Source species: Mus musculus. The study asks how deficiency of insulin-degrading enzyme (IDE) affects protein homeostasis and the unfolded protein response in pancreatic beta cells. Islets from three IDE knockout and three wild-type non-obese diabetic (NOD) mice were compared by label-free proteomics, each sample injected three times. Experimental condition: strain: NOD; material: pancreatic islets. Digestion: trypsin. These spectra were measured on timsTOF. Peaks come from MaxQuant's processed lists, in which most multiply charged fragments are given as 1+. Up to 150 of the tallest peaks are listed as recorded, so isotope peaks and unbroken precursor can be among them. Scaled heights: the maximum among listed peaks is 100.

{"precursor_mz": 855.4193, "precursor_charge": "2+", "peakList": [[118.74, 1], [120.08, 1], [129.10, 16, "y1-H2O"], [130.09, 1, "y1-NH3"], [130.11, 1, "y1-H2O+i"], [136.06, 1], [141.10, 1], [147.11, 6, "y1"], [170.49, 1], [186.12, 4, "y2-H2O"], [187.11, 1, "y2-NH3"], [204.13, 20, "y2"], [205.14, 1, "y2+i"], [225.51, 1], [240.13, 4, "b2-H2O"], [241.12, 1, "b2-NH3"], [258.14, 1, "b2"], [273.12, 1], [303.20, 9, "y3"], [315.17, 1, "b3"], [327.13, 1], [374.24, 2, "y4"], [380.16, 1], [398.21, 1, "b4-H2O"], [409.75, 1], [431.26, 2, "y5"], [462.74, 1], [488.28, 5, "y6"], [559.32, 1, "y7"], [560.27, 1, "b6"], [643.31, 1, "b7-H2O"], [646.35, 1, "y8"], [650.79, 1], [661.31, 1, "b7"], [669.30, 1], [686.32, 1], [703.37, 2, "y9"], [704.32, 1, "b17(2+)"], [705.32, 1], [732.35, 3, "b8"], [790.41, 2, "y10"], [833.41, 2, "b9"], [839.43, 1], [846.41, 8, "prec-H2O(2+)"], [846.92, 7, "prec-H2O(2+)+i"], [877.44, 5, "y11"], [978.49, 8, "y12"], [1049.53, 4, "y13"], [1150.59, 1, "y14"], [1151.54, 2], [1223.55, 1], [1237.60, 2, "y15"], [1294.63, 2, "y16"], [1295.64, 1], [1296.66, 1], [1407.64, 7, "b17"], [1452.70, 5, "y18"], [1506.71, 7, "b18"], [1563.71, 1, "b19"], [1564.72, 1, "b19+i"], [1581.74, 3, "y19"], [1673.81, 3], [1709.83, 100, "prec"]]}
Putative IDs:
- KEGTGSTATSSGSAGGAVGK (0.99)
PTMs: none; Elemental formula: C67H116N22O30; Error: +0.7 ppm; Intensity explained: 94%; Bond coverage: 19 of 19; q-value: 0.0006; Measured neutral mass: 1708.824 Da